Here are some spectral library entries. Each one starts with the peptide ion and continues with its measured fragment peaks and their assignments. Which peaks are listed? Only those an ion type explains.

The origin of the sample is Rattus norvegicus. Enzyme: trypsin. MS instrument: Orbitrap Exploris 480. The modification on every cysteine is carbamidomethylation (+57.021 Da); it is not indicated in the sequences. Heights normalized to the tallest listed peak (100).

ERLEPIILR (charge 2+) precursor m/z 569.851
964.582,"20" = b8
936.587,"24" = a8
853.551,"41" = y7
851.498,"33" = b7
823.504,"15" = a7
740.467,"18" = y6
738.415,"32" = b6
710.420,"10" = a6
625.332,"6" = b5
611.424,"73" = y5
560.846,"43" = p-H2O(2+)
528.278,"23" = b4
505.329,"67" = y8(2+)
500.283,"6" = a4
496.816,"10" = y8-NH3(2+)
401.288,"6" = y3
399.236,"4" = b3
382.209,"7" = b3-NH3
324.228,"4" = internal PII
306.215,"5" = y5(2+)
288.203,"8" = y2
286.151,"13" = b2
271.176,"16" = y2-NH3
269.125,"27" = b2-NH3
175.119,"100" = y1
Certainty: confident, 99%

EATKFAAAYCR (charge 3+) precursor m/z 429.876
858.391,"20" = y7
711.323,"20" = y6
701.364,"13" = b7-H2O
640.288,"46" = y5
630.324,"32" = b6-H2O
569.249,"90" = y4
498.213,"100" = y3
418.244,"8" = internal KFAA
335.150,"51" = y2
285.129,"6" = y4(2+)
249.610,"16" = y3(2+)
201.087,"10" = b2
175.119,"74" = y1
173.092,"25" = a2
136.076,"71" = imm Y
133.043,"7" = imm C(cam)
120.081,"58" = imm F
Certainty: confident, 99%

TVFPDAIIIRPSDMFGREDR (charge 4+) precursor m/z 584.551
2135.071,"36" = y18
1988.003,"74" = y17
1890.951,"21" = y16
1775.922,"34" = y15
1704.878,"4" = y14
1591.794,"3" = y13
1574.782,"9" = y13-NH3
1461.697,"4" = y12-NH3
1209.529,"5" = y10
994.505,"14" = y17(2+)
937.466,"7" = y16-NH3(2+)
910.420,"26" = y7
796.400,"2" = y13(2+)
787.404,"3" = y13-H2O(2+)
397.211,"4" = internal PDAI
348.192,"2" = b3
290.146,"6" = y2
284.124,"9" = internal PDA
227.175,"2" = internal II
213.087,"9" = internal PD
201.123,"40" = b2
199.181,"2" = internal II-CO
185.092,"5" = internal PS
175.119,"27" = y1
173.128,"100" = a2
157.097,"2" = internal PS-CO
120.081,"73" = imm F
Certainty: confident, 99%